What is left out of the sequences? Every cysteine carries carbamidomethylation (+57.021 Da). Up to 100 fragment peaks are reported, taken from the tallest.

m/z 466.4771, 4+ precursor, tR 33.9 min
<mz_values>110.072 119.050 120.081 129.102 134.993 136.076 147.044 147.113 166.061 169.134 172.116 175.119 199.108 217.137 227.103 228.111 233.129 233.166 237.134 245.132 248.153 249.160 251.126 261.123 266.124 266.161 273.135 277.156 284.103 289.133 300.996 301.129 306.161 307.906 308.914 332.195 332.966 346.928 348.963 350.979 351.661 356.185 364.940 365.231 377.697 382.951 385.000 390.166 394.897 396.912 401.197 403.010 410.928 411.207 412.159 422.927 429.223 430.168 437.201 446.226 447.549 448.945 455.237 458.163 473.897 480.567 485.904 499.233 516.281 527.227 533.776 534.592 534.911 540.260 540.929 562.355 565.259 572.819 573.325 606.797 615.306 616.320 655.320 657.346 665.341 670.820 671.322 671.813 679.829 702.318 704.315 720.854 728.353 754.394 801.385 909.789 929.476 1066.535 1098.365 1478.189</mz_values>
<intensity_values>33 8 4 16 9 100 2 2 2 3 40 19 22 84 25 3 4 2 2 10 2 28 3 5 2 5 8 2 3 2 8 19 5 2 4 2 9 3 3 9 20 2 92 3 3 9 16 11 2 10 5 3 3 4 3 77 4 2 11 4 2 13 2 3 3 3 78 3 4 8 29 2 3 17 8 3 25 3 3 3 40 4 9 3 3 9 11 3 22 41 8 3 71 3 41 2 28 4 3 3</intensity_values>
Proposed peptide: MLYPEYHKVHQMMR
Certainty: secure, 99%
Calculated mass: 1861.8790 Da
Error: +0.2 ppm
Explained intensity: 66%
Bonds covered: 12 of 13
From protein: Oxidative stress-induced growth inhibitor 1 (OSGIN1, Q9UJX0)
Species: Homo sapiens
Measured neutral mass: 1861.879 Da
Residues whose order the peaks leave open: M1-L2
Assignments: 175.119 -> y1+, 306.161 -> y2+, 437.201 -> y3+, 565.259 -> y4+, 702.318 -> y5+, 351.661 -> y5++, 801.385 -> y6+, 401.197 -> y6++, 929.476 -> y7+, 1066.535 -> y8+, 533.776 -> y8++, 356.185 -> y8+++, 615.306 -> y9++, 679.829 -> y10++, 728.353 -> y11++, 485.904 -> y11+++, 540.260 -> y12+++, 245.132 -> b2+, 289.133 -> y2-NH3+, 606.797 -> y9-NH3++, 670.820 -> y10-H2O++, 217.137 -> a2+, 199.108 -> int PE-CO, 227.103 -> int PE, 233.129 -> int YP-CO, 237.134 -> int VH, 249.160 -> int LY-CO, 261.123 -> int YP, 266.124 -> int HQ, 266.161 -> int HK, 273.135 -> int YH-CO, 277.156 -> int LY, 301.129 -> int YH, 365.231 -> int HKV, 390.166 -> int YPE, 429.223 -> int YHK, 527.227 -> int PEYH, 655.320 -> int PEYHK, 754.394 -> int PEYHKV, 110.072 -> immonium H, 136.076 -> immonium Y, 671.322 -> y10-H2O++ iso1

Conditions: The specimen is from Homo sapiens. Protein cleavage by trypsin. Ion dissociation was performed by HCD.